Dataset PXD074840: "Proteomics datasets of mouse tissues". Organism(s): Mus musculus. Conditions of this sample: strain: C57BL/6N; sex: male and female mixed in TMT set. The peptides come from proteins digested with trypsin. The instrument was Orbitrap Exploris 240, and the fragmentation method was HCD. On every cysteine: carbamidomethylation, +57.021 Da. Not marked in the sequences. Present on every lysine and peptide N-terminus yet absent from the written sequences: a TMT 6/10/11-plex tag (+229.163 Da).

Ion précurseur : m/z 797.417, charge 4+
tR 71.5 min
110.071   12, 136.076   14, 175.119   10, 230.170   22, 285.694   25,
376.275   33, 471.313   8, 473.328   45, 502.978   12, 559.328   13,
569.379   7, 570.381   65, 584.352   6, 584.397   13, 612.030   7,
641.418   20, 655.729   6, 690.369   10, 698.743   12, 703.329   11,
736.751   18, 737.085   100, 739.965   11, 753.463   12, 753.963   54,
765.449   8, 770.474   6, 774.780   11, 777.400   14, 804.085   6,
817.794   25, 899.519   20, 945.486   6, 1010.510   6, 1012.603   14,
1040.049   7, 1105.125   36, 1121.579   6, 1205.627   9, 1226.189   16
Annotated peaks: 230.170: whole tag | 777.400: b_5 | 136.076: Y immonium | 559.328: b_3 | 175.119: y_1 | 690.369: b_4 | 1205.627: y_18(2+) | 1040.049: y_15(2+) | 804.085: y_18(3+) | 945.486: b_7 | 1121.579: y_16(2+)
Sequences that fit:
1. TVEMSPAYTEEELKRFEEELAAR (prob. 90%)
Formula: C134[13C]8H226N32[15N]2O46S; Calculated mass: 3185.6320 Da; Explained intensity: 16%; Backbone bonds with an ion: 6 of 22; Source protein: Nucleobindin-1 (Nucb1, Q02819); Location: 334-356; Taxon: Mus musculus; Measured neutral mass: 3185.639 Da; Order not shown by the fragments: T1-E3, P6-A7, T9-A22